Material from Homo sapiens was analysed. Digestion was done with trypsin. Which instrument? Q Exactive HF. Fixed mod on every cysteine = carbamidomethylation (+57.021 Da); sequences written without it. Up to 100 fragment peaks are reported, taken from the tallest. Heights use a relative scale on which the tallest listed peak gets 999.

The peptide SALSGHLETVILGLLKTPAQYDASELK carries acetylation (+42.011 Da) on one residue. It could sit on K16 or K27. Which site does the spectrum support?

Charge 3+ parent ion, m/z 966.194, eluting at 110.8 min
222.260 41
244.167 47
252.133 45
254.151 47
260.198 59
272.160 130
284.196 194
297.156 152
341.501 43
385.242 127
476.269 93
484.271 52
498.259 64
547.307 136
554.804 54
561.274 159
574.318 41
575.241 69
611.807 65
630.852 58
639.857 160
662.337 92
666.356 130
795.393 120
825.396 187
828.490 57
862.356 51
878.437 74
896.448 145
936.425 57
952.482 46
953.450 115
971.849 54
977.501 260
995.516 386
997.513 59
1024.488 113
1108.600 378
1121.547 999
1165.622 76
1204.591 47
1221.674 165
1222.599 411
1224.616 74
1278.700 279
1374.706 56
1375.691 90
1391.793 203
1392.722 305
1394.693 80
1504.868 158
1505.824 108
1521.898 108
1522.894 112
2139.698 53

Placement on K16 fits y7 at 825.396, y10 at 1121.547 and y11 at 1222.599; placement on K27 does not. Site assignment: K16 (SALSGHLETVILGLLK[Acetyl]TPAQYDASELK).

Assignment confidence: secure, 99%
Assignments: 260.198 -> y2; 476.269 -> y4; 547.307 -> y5; 662.337 -> y6; 825.396 -> y7; 953.450 -> y8; 1024.488 -> y9; 1121.547 -> y10; 561.274 -> y10²⁺; 1222.599 -> y11; 611.807 -> y11²⁺; 1392.722 -> y12; 272.160 -> b3; 666.356 -> b7; 795.393 -> b8; 896.448 -> b9; 995.516 -> b10; 498.259 -> b10²⁺; 1108.600 -> b11; 554.804 -> b11²⁺; 1221.674 -> b12; 1278.700 -> b13; 639.857 -> b13²⁺; 1391.793 -> b14; 1504.868 -> b15; 936.425 -> y8-NH3; 1204.591 -> y11-H2O; 1374.706 -> y12-H2O; 1375.691 -> y12-NH3; 254.151 -> b3-H2O; 878.437 -> b9-H2O; 977.501 -> b10-H2O; 630.852 -> b13-H2O²⁺; 244.167 -> a3; 284.196 -> int LK[Acetyl]; 297.156 -> int PAQ; 385.242 -> int LK[Acetyl]T